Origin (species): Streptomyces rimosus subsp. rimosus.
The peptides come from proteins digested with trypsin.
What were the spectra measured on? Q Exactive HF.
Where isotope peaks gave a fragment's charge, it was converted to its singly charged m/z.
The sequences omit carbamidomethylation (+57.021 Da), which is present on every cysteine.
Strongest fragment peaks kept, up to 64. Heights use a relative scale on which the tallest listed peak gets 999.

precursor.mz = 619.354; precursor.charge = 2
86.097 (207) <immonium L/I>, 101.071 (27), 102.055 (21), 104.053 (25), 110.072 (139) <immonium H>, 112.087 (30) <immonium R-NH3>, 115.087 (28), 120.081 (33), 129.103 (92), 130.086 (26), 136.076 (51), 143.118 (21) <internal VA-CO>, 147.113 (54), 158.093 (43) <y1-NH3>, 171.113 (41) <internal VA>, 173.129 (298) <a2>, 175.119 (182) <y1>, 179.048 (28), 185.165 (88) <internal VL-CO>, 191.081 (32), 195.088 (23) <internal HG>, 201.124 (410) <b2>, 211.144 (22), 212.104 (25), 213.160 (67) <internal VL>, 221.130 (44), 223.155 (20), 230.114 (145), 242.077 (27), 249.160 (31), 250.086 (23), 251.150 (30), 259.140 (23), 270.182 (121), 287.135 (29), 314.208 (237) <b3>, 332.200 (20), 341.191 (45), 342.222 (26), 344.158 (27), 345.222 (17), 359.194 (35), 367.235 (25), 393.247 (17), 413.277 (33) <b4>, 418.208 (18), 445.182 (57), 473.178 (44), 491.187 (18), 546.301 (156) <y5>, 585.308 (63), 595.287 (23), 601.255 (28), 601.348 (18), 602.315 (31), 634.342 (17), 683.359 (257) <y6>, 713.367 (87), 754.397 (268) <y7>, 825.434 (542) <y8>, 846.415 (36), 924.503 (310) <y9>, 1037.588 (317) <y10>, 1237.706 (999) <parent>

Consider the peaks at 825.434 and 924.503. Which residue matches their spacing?
Gap: 99.069 | Match: valine (V) | Residue mass: 99.068

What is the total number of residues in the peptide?
A total of 12 residues.

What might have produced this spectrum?
TVLVAAHGNSLR (99%)